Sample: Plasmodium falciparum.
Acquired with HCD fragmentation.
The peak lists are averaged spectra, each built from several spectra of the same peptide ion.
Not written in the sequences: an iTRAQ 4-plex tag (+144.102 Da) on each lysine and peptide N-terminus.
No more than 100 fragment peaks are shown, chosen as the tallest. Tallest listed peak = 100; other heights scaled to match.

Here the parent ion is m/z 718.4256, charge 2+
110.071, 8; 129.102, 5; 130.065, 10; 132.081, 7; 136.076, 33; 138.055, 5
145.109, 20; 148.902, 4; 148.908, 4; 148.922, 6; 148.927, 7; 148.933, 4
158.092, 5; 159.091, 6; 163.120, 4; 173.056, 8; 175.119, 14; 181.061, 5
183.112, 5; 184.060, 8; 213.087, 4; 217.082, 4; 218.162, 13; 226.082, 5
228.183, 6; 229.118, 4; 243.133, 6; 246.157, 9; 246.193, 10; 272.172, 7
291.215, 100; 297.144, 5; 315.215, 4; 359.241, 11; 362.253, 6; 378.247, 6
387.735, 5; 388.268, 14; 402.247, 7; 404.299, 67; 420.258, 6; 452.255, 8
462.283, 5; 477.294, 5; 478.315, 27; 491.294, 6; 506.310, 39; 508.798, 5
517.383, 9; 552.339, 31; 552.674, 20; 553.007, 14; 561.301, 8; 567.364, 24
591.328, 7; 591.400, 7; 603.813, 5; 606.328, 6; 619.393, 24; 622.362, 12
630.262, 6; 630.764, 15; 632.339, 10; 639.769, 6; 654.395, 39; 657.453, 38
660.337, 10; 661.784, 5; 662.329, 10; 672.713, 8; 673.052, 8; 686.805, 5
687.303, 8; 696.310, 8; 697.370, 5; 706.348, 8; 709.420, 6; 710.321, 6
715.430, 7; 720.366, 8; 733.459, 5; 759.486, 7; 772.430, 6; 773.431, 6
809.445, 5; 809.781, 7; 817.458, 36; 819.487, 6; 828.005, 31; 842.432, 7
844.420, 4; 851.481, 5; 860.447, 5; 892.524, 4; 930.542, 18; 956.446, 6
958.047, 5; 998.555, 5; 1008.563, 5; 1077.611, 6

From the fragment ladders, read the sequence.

Precursor record: m/z 718.4256 | charge 2+ | neutral mass 1434.837 Da.

y-ion series, C-terminus onward, starting at 19.018 (water plus a proton):
y1 291.215: +272.197 = K(+144.10)
y2 404.299: +113.084 = L/I
y3 567.364: +163.065 = Y
y4 654.395: +87.031 = S
y5 817.458: +163.063 = Y
y6 930.542: +113.084 = L/I
y7 1077.611: +147.069 = F
From the last y ion to the whole peptide (MH+): 358.23 = possibly L/I + T, after taking off the terminal +144.10 (order not shown)

The b-ion series, read from the N-terminus, with a start of 1.007 (one proton):
b1 246.157: +245.150 = T with the terminal +144.10
b2 359.241: +113.084 = L/I
b3 506.310: +147.069 = F
b4 619.393: +113.083 = L/I

Sequence matched: TLFLYSYLK (theoretical mass 1434.837 Da). The mass differences alone cannot distinguish L from I.

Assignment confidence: 0.99
Assigned peaks: {"291.215": "y1", "404.299": "y2", "654.395": "y4", "506.310": "b3", "817.458": "y5", "136.076": "immonium Y", "478.315": "a3", "619.393": "b4", "567.364": "y3", "145.109": "tag ion", "930.542": "y6", "218.162": "a1", "359.241": "b2", "246.157": "b1", "591.400": "a4", "1077.611": "y7", "709.420": "parent-18^2+", "851.481": "b6-18"}